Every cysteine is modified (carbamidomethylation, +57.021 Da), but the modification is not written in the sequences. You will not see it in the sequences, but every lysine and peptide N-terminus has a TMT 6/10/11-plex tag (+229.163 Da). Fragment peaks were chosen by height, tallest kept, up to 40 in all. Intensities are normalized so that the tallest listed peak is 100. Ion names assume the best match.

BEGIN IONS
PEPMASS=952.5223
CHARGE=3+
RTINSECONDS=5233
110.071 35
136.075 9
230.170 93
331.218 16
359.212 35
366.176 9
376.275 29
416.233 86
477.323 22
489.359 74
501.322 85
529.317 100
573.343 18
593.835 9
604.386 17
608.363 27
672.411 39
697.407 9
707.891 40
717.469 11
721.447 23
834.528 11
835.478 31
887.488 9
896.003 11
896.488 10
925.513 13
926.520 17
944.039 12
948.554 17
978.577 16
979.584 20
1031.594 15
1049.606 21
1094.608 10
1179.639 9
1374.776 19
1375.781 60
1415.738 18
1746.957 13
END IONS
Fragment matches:
376.275,y1
477.323,y2
608.363,y3
721.447,y4
834.528,y5
1179.639,y8
359.212,b1
573.343,b3
672.411,b4
835.478,b5
948.554,b6
1049.606,b7
593.835,b8++
707.891,b10++
1031.594,b7-H2O
331.218,a1
366.176,internal HLD
110.071,imm(H)
136.075,imm(Y)
230.170,tag ion
Leading candidate: ETLVYLTHLDYVDTEIIMTK 99%
Molecular formula: C125[13C]8H213N25[15N]2O39S; Calculated mass: 2854.5444 Da; Explained intensity: 45%; Neutral mass: 2854.545 Da; Residues whose order the peaks leave open: T2-L3, L9-D10, Y11-V12, D13-E15

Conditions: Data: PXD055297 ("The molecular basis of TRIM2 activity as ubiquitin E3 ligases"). The study covers Homo sapiens and Mus musculus. Sample conditions: method: TMT isobaric labelling, high pH reversed-phase fractionation, nanoLC-MS/MS DDA; fraction: fraction 3. Enzymatic digestion was performed using trypsin. The spectra were recorded with HCD fragmentation.